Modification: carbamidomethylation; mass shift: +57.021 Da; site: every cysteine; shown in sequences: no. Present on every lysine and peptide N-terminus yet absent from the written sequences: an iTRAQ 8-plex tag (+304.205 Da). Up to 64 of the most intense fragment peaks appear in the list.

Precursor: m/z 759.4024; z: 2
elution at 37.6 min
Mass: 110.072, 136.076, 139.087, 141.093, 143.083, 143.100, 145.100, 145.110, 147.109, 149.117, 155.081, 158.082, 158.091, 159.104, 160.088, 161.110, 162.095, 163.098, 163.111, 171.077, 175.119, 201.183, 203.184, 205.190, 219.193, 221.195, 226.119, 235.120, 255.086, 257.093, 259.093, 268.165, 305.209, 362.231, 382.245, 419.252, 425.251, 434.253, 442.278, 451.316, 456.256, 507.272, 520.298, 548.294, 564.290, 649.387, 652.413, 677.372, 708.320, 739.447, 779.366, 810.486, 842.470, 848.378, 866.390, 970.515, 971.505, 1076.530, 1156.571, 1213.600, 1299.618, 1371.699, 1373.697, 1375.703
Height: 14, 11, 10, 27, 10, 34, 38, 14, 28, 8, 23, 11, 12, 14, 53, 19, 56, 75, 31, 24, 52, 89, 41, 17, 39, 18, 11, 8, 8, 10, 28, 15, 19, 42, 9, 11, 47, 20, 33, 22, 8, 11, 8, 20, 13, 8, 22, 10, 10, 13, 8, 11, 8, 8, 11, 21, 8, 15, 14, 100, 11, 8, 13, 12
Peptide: GGECASPLPGLR
Conf.: 99%
Precursor mass error: -4.8 ppm
Explained intensity: 28%
Backbone bonds with an ion: 8 of 11
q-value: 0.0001
From protein: Latent-transforming growth factor beta-binding protein 4 (LTBP4, Q8N2S1)
Location: 295-306
Explained peaks: 158.09 [y1-NH3] | 175.12 [y1] | 268.17 [internal LPG] | 305.21 [cleaved tag] | 362.23 [b1] | 419.25 [b2] | 425.25 [y4-NH3] | 442.28 [y4] | 520.30 [a3] | 548.29 [b3] | 652.41 [y6] | 708.32 [b4] | 739.45 [y7] | 779.37 [b5] | 810.49 [y8] | 848.38 [b6-H2O] | 866.39 [b6] | 970.52 [y9] | 1076.53 [b8] | 1156.57 [y11]

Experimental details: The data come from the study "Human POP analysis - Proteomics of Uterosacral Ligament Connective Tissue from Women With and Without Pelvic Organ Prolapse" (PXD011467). Organism(s): Homo sapiens. Conditions of this sample: material: uterosacral ligament connective tissue. The sample was digested using trypsin. Instrument | Q Exactive.